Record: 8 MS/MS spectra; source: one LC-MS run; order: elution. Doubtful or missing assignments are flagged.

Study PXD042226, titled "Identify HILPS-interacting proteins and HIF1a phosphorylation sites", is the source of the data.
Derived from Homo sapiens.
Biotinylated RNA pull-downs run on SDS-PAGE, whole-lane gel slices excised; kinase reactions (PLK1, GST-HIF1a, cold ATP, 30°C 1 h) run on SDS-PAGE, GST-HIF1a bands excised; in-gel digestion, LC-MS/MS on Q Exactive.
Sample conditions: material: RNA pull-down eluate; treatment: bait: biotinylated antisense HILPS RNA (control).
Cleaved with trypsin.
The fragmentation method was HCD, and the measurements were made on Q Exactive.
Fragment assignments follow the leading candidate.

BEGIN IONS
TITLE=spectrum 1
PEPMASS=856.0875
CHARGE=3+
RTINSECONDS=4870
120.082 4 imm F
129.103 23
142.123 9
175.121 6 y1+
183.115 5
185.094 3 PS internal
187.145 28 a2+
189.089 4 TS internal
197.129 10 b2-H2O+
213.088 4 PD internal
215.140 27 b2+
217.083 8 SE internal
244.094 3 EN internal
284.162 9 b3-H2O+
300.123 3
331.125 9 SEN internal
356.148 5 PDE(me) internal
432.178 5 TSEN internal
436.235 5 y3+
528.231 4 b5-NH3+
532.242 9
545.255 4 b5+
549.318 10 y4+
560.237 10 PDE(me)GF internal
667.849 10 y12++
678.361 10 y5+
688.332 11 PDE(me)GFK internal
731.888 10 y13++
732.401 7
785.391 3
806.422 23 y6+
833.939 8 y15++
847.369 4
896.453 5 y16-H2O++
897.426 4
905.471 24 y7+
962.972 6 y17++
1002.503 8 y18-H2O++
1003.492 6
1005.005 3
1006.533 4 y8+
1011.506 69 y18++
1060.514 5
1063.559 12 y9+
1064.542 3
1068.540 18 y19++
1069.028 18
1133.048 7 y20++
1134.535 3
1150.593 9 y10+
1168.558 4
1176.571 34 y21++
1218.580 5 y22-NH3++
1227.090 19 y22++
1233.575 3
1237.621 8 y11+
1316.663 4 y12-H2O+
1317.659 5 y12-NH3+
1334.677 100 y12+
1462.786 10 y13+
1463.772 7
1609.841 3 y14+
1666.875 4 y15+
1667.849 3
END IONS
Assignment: ITSENPDE(me)GFKPSSGTVQELNFR 0.85
Modified residues: methylation on E8; Monoisotopic mass: 2565.2347 Da; Share of listed intensity explained: 82%; Bond coverage: 20 of 22

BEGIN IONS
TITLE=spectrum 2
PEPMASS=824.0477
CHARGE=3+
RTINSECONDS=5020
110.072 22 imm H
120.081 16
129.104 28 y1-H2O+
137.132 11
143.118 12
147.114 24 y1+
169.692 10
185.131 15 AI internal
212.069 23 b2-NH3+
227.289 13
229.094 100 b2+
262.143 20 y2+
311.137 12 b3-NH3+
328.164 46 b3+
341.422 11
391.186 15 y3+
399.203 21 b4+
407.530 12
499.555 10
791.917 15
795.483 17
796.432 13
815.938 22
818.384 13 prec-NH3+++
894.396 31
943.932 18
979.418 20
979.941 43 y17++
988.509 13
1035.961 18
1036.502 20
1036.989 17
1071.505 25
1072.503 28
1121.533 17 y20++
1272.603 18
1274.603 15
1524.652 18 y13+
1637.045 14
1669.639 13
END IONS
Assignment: NNVAIAVTYN(deam)HDGSYSMQIEDK 0.40; or NNVAIAVTYNHDGSYSMQ(deam)IEDK 0.25; or NNVAIAVTYNHDGSYSMQIEDK at M+1 0.05

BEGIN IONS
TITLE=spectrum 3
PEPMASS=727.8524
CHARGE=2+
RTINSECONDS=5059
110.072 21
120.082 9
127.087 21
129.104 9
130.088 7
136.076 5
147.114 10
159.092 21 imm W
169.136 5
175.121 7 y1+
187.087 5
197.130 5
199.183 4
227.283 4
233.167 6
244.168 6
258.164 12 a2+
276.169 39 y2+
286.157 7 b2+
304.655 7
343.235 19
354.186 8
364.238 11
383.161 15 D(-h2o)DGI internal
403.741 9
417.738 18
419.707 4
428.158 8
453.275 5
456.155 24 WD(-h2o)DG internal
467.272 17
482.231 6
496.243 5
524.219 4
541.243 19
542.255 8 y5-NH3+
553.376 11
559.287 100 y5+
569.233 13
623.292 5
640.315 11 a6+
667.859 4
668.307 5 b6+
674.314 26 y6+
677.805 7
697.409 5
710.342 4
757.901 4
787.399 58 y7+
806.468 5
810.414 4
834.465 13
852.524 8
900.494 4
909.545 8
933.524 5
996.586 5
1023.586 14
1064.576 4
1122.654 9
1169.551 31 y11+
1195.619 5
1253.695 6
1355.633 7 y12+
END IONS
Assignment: VWD(-h2o)DGIIDPADTR 0.50; or VWDD(-h2o)GIIDPADTR 0.40
Same sequence; the site is what is uncertain.
Organism: Homo sapiens

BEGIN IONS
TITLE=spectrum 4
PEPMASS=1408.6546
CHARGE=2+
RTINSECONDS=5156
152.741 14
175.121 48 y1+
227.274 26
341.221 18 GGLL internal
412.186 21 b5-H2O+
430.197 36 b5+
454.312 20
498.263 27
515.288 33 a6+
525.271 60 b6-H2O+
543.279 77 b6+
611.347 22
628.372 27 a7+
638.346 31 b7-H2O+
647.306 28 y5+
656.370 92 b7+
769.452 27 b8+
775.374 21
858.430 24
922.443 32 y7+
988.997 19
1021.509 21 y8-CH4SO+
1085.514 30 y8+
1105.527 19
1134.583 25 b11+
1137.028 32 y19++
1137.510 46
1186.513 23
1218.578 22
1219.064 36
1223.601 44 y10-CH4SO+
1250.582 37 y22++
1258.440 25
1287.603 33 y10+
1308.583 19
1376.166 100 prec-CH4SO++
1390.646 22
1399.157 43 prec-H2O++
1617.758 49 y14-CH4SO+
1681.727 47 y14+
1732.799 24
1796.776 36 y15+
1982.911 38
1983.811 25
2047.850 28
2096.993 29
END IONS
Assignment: LSDGGLLLSYDGSSYTTYM(ox)KEEVDR at M+1 0.99
Modified residues: oxidation on M19; Monoisotopic mass: 2814.2906 Da; Share of listed intensity explained: 66%; Bond coverage: 12 of 24; Organism: Homo sapiens

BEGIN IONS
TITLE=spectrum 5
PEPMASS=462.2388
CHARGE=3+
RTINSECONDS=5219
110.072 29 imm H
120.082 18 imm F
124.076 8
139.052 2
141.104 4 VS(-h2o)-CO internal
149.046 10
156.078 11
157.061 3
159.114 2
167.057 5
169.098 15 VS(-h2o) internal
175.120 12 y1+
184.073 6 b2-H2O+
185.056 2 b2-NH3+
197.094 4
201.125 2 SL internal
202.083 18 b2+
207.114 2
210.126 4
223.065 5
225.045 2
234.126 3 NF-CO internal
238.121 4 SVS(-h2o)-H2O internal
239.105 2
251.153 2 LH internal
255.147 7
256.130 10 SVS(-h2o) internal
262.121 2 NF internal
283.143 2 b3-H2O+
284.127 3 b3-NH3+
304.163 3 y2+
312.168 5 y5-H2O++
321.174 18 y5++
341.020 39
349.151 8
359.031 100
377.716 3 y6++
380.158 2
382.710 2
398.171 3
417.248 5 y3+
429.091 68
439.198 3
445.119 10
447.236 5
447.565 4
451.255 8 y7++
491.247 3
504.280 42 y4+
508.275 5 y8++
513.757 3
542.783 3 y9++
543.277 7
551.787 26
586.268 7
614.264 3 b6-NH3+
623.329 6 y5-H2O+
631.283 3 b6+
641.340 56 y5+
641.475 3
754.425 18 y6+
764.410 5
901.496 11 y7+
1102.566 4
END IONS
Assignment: NSVS(-h2o)NFLHSLER 0.80

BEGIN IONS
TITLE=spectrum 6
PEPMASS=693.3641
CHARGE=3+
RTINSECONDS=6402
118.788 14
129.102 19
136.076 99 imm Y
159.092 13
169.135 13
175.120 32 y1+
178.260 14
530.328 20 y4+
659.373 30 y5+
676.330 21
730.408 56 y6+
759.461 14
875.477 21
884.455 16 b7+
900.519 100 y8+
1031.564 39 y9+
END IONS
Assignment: TKYSLQYYMGLAEE(me)LVR 0.35

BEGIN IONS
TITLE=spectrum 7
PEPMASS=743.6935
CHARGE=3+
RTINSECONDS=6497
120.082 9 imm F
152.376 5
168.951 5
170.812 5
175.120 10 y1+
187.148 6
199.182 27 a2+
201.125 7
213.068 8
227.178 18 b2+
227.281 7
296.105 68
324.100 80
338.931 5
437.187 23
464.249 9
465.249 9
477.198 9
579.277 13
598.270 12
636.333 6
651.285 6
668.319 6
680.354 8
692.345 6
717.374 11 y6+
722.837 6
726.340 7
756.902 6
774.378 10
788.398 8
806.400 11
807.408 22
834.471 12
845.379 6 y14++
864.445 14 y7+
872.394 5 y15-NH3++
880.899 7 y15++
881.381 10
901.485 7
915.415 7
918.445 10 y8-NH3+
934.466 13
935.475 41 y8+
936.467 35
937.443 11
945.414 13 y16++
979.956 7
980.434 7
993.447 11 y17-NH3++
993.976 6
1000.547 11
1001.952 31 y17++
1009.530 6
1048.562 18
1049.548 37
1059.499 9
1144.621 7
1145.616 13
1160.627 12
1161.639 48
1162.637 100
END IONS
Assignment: LLLEAMDELEVAFNNTNVR with a calcium ion in place of two protons (+37.947 Da) (unlocalised) 0.40

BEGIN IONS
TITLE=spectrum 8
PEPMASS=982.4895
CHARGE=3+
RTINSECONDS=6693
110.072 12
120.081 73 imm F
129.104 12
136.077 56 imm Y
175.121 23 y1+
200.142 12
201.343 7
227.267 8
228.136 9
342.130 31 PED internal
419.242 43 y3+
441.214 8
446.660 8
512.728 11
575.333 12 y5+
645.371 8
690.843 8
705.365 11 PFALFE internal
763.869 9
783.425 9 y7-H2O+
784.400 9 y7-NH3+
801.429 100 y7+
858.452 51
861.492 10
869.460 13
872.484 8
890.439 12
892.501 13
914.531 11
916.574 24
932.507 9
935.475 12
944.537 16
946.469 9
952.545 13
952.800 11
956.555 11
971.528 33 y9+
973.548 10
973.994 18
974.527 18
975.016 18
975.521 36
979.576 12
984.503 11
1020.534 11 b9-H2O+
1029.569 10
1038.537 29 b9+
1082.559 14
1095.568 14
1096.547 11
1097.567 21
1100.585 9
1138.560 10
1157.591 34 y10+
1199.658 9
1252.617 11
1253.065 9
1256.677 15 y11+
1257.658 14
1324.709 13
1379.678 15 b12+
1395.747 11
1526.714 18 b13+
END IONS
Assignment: VPFALFESFPEDFYVE(cam)GLPEGVPFR 0.35